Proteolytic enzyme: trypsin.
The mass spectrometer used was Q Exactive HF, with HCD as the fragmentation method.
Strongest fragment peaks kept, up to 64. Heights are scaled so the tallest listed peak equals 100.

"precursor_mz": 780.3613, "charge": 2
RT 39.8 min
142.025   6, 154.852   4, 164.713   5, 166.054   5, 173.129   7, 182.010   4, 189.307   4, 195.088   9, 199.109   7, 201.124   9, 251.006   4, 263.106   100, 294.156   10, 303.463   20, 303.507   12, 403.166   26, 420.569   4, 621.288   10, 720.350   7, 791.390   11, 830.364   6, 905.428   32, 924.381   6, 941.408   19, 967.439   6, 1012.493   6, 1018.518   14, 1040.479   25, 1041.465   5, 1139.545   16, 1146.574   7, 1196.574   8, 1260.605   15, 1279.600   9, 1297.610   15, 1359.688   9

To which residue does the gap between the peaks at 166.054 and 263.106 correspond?
Peak-to-peak difference 97.052; matches proline (P), residue mass 97.053.

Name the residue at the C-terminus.
Residue: methionine (M).

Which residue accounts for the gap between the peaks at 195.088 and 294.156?
Peak-to-peak difference 99.068; matches valine (V), residue mass 99.068.

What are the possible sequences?
GHVFEENQVVGTPM[Oxidation] (very strong)

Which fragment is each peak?
| m/z | ion |
|---|---|
| 166.054 | y1 |
| 263.106 | y2 |
| 195.088 | b2 |
| 294.156 | b3 |
| 941.408 | b8 |
| 1040.479 | b9 |
| 1139.545 | b10 |
| 1196.574 | b11 |
| 1297.610 | b12 |
| 199.109 | y2-CH4SO |
| 403.166 | y4-H2O |
| 924.381 | b8-NH3 |
| 1279.600 | b12-H2O |

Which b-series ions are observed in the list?
b2, b3, b8, b9, b10, b11 and b12.

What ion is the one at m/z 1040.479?
It is b9 at m/z 1040.479: the first 9 residues (GHVFEENQV), charge 1+.